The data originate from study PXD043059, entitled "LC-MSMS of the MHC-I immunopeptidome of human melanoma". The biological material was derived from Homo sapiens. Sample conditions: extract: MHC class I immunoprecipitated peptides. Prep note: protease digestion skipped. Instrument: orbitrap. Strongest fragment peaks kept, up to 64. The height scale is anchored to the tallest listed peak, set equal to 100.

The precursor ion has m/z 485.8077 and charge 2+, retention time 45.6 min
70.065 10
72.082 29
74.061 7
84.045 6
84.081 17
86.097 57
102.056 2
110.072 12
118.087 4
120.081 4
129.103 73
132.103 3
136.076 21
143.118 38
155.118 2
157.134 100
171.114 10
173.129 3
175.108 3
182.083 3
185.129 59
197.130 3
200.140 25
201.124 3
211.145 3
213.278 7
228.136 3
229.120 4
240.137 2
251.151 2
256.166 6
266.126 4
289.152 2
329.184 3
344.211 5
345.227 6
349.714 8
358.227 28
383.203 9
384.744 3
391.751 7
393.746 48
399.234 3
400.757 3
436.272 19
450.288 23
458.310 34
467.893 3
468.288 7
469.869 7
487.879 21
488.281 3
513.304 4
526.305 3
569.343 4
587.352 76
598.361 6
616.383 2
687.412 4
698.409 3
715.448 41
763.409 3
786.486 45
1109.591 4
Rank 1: ALAKELRAV
Probability correct: 99%
Share of listed intensity explained: 67%; Bond coverage: 8 of 8; Taxon: Homo sapiens; Precursor neutral mass: 969.601 Da; Stretches of unproven order: none
Assignments:
ion	m/z
Imm-V	72.082
Imm-E-H2O	84.045
Imm-K-NH3	84.081
Imm-L/I	86.097
Imm-E	102.056
y1	118.087
a2	157.134
y2-H2O	171.114
b2	185.129
internal AK	200.140
b3	256.166
internal AKE	329.184
y3	345.227
y6-NH3++	349.714
y6++	358.227
y7-H2O++	384.744
b7++	391.751
y7++	393.746
internal ELR	399.234
y8++	450.288
y4	458.310
b5	513.304
y5-H2O	569.343
y5	587.352
y6	715.448
y7	786.486